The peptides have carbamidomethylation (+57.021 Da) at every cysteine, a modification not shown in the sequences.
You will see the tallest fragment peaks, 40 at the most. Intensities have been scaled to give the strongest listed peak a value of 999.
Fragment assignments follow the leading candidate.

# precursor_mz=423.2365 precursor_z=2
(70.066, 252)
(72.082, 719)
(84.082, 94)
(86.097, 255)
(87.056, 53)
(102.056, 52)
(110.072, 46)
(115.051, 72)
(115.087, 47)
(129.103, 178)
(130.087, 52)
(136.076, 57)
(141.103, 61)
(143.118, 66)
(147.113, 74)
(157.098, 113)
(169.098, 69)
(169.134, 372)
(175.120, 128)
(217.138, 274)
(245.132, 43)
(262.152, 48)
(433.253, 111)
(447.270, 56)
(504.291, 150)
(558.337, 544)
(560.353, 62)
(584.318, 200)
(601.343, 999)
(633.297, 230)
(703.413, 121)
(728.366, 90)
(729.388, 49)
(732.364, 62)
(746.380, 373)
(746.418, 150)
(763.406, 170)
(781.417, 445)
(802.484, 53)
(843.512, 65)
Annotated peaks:
175.120,y1 +R
433.253,y3 +SK[+43.0058]
504.291,y4 +A
601.343,y5 +P
245.132,b2 +LM
584.318,y5-17
217.138,a2
70.066,imm. P
86.097,imm. L/I
Proposed sequence: LMPASK[+43.0058]R, 0.90
PTMs: carbamylation on K6 | Formula: C35H64N12O10S | Calculated mass: 844.4589 Da | Precursor mass error: -0.5 ppm | Cleavages seen: 4 of 6 | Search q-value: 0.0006

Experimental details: Organism of origin: Enterobacter cloacae. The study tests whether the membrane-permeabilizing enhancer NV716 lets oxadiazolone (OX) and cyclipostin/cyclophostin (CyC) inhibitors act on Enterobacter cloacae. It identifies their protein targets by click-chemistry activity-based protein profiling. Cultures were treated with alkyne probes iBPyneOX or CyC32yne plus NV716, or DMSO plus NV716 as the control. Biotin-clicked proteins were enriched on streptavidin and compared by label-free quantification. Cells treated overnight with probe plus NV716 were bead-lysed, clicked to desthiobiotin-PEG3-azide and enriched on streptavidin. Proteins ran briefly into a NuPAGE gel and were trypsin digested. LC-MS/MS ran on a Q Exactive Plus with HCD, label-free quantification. Recorded for this sample: strain: ATCC 23355; material: cell lysate; extract: streptavidin enrichment of click-labelled proteins. The peptides come from proteins digested with trypsin. The measurements were made on Q Exactive Plus. Fragment m/z values are singly charged equivalents where a charge could be assigned, and as recorded otherwise.